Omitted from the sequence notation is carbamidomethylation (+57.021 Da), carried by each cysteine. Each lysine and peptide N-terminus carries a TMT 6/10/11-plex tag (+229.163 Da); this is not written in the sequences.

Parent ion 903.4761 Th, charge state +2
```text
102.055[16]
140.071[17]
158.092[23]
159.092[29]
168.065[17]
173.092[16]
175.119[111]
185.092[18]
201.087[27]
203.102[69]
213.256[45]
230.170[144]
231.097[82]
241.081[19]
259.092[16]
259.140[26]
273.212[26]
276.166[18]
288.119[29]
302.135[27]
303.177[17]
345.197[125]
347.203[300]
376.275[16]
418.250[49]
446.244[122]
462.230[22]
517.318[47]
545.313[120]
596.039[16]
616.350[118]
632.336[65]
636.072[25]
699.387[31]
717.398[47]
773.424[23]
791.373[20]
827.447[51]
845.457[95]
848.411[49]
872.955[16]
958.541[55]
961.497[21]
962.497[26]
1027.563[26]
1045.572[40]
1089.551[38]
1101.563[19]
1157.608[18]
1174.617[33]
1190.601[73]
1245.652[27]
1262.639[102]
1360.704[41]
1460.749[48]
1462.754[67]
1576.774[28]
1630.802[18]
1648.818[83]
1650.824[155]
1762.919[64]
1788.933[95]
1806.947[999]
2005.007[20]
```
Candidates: {"DTVATQLSEAVDATR": "secure"}
Modifications: only the fixed ones | Chemical formula: C72[13C]4H129N20[15N]O29 | Calculated monoisotopic mass: 1804.9370 Da | Error: +0.4 ppm | Share of listed intensity explained: 47% | Bonds covered: 14 of 14 | Taxon: Homo sapiens | Observed mass: 1804.938 Da
Peak annotations: 175.119 is y1 +R, 276.166 is y2 +T, 347.203 is y3 +A, 462.230 is y4 +D, 632.336 is y6 +AV, 848.411 is y8 +SE, 961.497 is y9 +L, 1089.551 is y10 +Q, 1190.601 is y11 +T, 1360.704 is y13 +VA, 345.197 is b1 +D, 446.244 is b2 +T, 545.313 is b3 +V, 616.350 is b4 +A, 717.398 is b5 +T, 845.457 is b6 +Q, 958.541 is b7 +L, 1045.572 is b8 +S, 1174.617 is b9 +E, 1245.652 is b10 +A, 158.092 is y1-NH3, 259.140 is y2-NH3, 699.387 is b5-H2O, 827.447 is b6-H2O, 1027.563 is b8-H2O, 418.250 is a2, 517.318 is a3, 173.092 is int(AT), 201.087 is int(EA), 288.119 is int(SEA), 102.055 is imm. E, 230.170 is intact tag

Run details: The sample material stems from Homo sapiens. Experimental condition: material: esophageal biopsy; multiplexed: Barrett's esophagus, paired adjacent normal and non-Barrett's control biopsies. The digestion used trypsin. These spectra were measured on Q Exactive HF-X. Peaks come from MaxQuant's processed lists, in which most multiply charged fragments are given as 1+.